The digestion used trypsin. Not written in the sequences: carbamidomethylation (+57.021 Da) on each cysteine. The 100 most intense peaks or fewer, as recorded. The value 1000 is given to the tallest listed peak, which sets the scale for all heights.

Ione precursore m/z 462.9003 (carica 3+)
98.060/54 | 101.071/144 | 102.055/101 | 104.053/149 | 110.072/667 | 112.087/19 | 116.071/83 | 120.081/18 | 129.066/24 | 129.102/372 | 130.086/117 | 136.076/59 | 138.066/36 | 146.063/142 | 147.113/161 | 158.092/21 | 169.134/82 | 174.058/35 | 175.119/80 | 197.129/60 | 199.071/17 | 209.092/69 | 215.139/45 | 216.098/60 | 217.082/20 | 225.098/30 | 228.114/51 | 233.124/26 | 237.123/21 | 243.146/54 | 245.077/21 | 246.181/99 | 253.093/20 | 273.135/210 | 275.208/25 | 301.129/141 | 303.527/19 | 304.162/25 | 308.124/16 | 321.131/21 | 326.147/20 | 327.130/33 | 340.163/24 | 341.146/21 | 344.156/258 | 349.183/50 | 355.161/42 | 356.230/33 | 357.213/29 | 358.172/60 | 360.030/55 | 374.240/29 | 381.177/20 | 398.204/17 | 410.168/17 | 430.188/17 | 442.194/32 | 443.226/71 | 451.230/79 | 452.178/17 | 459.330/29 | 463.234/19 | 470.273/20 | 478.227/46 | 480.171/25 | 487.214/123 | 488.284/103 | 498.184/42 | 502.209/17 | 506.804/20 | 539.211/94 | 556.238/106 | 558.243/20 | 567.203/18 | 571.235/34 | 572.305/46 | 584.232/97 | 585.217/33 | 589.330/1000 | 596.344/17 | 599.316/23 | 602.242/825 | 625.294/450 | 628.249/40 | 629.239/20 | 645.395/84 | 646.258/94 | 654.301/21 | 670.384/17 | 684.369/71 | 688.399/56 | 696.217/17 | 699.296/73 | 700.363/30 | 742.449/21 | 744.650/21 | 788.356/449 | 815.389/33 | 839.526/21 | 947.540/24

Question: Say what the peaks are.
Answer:
y1 +K: 147.113
y2 +V: 246.181
y3 +Q: 374.240
y4 +N: 488.284
y5 +T: 589.330
y6 +V: 688.399
b2 +NK: 243.146
b3 +D: 358.172
b4 +E: 487.214
b5 +D: 602.242
b6 +P: 699.296
y1-H2O: 129.102
y1-NH3: 130.086
y3-H2O: 356.230
y3-NH3: 357.213
y4-H2O: 470.273
y5-NH3: 572.305
y6-H2O: 670.384
b3-H2O: 340.163
b3-NH3: 341.146
b5-H2O: 584.232
b5-NH3: 585.217
int. TNQ-H2O: 326.147
int. TNQ: 344.156
int. VTNQ: 443.226
imm(Q): 101.071
imm(E): 102.055

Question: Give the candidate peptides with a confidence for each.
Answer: NKDEDPVTNQVK
Conf.: very high

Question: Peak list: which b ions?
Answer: b2, b3, b4, b5 and b6.

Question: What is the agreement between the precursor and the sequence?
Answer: Calc. m/z 462.9002, error +0.3 ppm.

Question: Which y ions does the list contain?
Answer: y1, y2, y3, y4, y5 and y6.